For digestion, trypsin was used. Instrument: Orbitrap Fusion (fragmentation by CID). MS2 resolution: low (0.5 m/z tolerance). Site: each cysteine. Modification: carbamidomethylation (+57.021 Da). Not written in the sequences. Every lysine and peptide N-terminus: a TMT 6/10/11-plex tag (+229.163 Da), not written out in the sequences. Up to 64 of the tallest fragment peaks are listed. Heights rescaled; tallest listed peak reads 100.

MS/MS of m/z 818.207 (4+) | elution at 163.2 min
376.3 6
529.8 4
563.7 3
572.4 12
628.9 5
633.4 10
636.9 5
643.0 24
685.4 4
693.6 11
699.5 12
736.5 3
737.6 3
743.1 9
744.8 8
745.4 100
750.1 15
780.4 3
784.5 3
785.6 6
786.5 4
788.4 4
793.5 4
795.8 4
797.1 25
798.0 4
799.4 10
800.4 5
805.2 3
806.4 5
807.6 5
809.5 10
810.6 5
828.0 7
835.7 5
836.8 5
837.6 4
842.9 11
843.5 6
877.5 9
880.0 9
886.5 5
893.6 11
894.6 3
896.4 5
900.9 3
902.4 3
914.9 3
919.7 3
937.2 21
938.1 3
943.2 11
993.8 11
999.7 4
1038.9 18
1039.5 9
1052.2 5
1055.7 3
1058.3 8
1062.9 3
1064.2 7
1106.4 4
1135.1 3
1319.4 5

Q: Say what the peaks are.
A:
376.3: y1 +K
633.4: y3 +PC
572.4: y7 2+
693.6: y9 2+ +LE
750.1: y10 2+ +L
799.4: y11 2+ +V
842.9: y12 2+ +S
893.6: y13 2+ +T
937.2: y14 2+ +S
993.8: y15 2+ +L
1135.1: y18 2+ +GPE
643.0: b10 2+
699.5: b11 2+ +L
743.1: b12 2+ +S
793.5: b13 2+ +T
943.2: b16 2+ +SVL
999.7: b17 2+ +L
1064.2: b18 2+ +E
1319.4: b22 2+
880.0: b22 3+
736.5: b5-H2O
896.4: b6-H2O
877.5: b15-H2O 2+ or y21 3+

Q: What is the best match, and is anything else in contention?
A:
1. ARPSLCSGPELSTSVLLEQILRPCK	firm

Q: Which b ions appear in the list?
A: b10, b11, b12, b13, b16, b17, b18 and b22.